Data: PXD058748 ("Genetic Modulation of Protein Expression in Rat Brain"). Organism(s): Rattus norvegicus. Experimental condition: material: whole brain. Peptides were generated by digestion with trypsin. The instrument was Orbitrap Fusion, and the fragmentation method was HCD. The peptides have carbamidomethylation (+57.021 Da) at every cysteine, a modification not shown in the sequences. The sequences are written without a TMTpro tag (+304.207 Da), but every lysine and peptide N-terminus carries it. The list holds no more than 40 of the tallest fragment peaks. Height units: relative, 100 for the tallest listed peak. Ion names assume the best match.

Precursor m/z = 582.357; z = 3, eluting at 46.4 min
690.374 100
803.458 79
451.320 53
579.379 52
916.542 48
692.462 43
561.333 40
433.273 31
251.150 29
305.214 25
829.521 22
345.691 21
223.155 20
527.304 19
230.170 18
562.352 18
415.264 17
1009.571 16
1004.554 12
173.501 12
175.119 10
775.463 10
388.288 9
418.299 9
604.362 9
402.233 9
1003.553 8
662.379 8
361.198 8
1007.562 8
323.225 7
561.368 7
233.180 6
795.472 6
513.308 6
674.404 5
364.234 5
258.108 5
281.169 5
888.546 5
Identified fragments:
690.374: b3
803.458: b4
451.320: y1
579.379: y2
916.542: b5
692.462: y3
561.333: b2
433.273: b1
251.150: internal-IH
305.214: tag ion
829.521: y4
223.155: internal-IH-28
527.304: b6^2
562.352: y2-17
415.264: y4^2
775.463: a4
662.379: a3
561.368: y2-18
364.234: internal-IIH
258.108: internal-QE
888.546: a5
Possible identities: {"QQEIIHLQK": "confident"}
Modified residues: only the fixed ones
Theoretical neutral mass: 1744.0492 Da
Intensity explained: 77%
Bond coverage: 8 of 8
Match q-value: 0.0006
Protein: GRIP and coiled-coil domain-containing protein 2 (Gcc2, D3ZZL9)
Location: 212-220
Observed mass: 1744.049 Da
Order not fixed by the main ion series: none